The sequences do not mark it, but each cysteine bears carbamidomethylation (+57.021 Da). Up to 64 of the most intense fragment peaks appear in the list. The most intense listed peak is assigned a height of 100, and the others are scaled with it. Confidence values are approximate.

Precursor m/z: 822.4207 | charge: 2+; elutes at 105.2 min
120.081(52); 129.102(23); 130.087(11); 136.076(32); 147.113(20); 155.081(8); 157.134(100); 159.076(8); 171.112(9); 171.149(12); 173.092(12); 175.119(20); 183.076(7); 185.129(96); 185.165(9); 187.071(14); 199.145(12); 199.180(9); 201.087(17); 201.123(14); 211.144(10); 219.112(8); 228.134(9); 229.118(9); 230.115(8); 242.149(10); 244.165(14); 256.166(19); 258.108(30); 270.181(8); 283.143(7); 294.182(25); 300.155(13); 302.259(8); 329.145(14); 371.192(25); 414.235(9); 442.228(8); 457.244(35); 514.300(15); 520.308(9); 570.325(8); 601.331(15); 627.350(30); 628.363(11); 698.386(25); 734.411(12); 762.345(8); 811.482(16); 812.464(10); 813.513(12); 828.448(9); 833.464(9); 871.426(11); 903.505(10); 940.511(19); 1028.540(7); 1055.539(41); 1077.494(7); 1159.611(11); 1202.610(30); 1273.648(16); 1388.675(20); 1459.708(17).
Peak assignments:
a2+ 157.13
b2+ 185.13
F immonium 120.08
y9+ 1055.54
y3+ 457.24
Y immonium 136.08
y10+ 1202.61
y5+ 627.35
ADA internal 258.11
b4+ 371.19
y2+ 294.18
y6+ 698.39
y1-H2O+ 129.10
y1+ 147.11
y12+ 1388.68
b3+ 256.17
y8+ 940.51
y13+ 1459.71
y11+ 1273.65
AD internal 187.07
LAD internal 300.16
y1-NH3+ 130.09
LAG internal 242.15
a5+ 414.24
GL internal 171.11
y4+ 570.33
b5+ 442.23
AF internal 219.11
AD-CO internal 159.08
Assignment: ALADAFDELAGLYFK (confidence 99%)
Chemical formula: C78H114N16O23; Intensity explained: 66%; Backbone bonds with an ion: 12 of 14; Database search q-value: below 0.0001; Stretches of unproven order: A1-L2, E8-L9

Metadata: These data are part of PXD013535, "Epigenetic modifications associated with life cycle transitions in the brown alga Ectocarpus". Derived from Ectocarpus siliculosus. Recorded for this sample: strain: Ec32; material: histones from isolated nuclei; extract: acid-extracted histones, SDS-PAGE gel band, protease digest. enzyme=trypsin. Run on Q Exactive HF-X, fragmented with HCD.